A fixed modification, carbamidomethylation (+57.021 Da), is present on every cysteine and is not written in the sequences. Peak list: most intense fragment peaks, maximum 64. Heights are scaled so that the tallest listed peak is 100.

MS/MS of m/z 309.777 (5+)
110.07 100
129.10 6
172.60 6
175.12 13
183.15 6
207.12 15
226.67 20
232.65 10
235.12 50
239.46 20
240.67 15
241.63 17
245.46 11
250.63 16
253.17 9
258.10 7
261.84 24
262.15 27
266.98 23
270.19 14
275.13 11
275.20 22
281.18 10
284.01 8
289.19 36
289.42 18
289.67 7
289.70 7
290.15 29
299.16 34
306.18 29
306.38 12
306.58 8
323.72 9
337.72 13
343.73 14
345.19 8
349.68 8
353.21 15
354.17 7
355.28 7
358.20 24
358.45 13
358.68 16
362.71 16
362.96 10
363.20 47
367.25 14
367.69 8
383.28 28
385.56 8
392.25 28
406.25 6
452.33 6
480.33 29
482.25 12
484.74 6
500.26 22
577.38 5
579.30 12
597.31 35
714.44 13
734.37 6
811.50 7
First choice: PLRIPPHHPHTSR (prob. 99%)
Cleavages seen: 10 of 12
Measured neutral mass: 1543.849 Da
Order not shown by the fragments: P1-R3
Explained peaks:
m/z 110.07: immonium H
m/z 175.12: y1
m/z 183.15: a2
m/z 207.12: internal PH-CO
m/z 235.12: internal PH
m/z 240.67: b4++
m/z 241.63: y4-H2O++
m/z 245.46: y6+++
m/z 250.63: y4++
m/z 262.15: y2
m/z 270.19: internal LR
m/z 275.13: internal HH
m/z 289.19: b5++
m/z 290.15: y5-H2O++
m/z 299.16: y5++
m/z 306.18: parent-H2O^5
m/z 306.38: parent-NH3^5
m/z 306.58: parent-NH3^5 M+1
m/z 337.72: b6++
m/z 345.19: y3-H2O
m/z 358.68: y6-H2O++
m/z 363.20: y3
m/z 367.25: b3
m/z 367.69: y6++
m/z 383.28: internal LRI
m/z 406.25: b7++
m/z 452.33: a4
m/z 480.33: b4
m/z 482.25: y4-H2O
m/z 484.74: y8++
m/z 500.26: y4
m/z 577.38: b5
m/z 579.30: y5-H2O
m/z 597.31: y5
m/z 734.37: y6
m/z 811.50: b7

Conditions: The biological material was derived from Homo sapiens. Method used for fragmentation: HCD.